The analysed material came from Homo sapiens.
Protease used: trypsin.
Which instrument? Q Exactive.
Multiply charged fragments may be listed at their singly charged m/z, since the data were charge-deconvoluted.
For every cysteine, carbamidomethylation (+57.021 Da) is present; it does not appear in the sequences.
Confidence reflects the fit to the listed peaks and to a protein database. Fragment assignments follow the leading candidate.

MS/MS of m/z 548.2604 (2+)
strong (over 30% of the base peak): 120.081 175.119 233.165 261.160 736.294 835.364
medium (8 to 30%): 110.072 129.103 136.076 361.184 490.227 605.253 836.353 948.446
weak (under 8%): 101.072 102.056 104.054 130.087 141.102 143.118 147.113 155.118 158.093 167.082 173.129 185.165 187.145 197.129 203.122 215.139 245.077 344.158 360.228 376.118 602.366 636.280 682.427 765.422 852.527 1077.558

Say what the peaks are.
175.119 y1 +R, 361.184 y3 +AD, 490.227 y4 +E, 605.253 y5 +D, 736.294 y6 +M, 835.364 y7 +V, 948.446 y8 +L, 261.160 b2 +FL, 360.228 b3 +V, 158.093 y1-NH3, 344.158 y3-NH3, 233.165 a2, 245.077 internal DE, 376.118 internal MDE, 102.056 immonium E, 104.054 immonium M, 120.081 immonium F

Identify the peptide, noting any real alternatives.
FLVMDEADR
Match confidence: 99%
Could also be: -

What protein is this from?
Probable ATP-dependent RNA helicase DDX49 (DDX49, Q9Y6V7), residues 148 to 156.

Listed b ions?
b2 and b3.